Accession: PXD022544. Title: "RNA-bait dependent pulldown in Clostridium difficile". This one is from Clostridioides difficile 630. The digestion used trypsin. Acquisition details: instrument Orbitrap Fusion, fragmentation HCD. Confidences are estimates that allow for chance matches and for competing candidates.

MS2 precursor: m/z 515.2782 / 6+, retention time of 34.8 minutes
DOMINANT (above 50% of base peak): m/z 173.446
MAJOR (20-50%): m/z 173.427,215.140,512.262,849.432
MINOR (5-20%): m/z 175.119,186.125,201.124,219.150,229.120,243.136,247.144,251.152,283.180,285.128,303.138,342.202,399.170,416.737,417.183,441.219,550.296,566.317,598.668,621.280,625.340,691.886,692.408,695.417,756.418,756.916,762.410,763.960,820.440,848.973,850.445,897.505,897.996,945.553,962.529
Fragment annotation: 175.119 is y1+, 441.219 is y3+, 512.262 is y4+, 625.340 is y5+, 762.410 is y6+, 849.432 is y7+, 962.529 is y8+, 550.296 is y9++, 691.886 is y12++, 756.418 is y13++, 820.440 is y14++, 848.973 is y15++, 566.317 is y15+++, 897.505 is y16++, 598.668 is y16+++, 303.138 is b2+, 417.183 is b3+, 621.280 is b5+, 285.128 is b2-H2O+, 399.170 is b3-H2O+, 186.125 is int GK, 201.124 is int IS, 215.140 is int EI-CO, 219.150 is int FV-CO, 229.120 is int VE, 243.136 is int EI, 247.144 is int FV, 251.152 is int LH, 283.180 is int PGK, 342.202 is int VEI, 756.916 is y13++ isotope
Peptide candidates: {"(ac)-IM(ox)NFGAFVEILPGKEGLLHISHIAHER": 0.90}
Mods: acetylation on the N-terminus and oxidation on M2
Calculated monoisotopic mass: 3085.6171 Da
Protein: Polyribonucleotide nucleotidyltransferase (pnp, Q18BI4)
Residues: 634-660
Protein's organism: Clostridioides difficile
Neutral mass: 3085.626 Da
Order taken from the database: I1-M2, F4-G5, A6-L11, G16-L18, H25-E26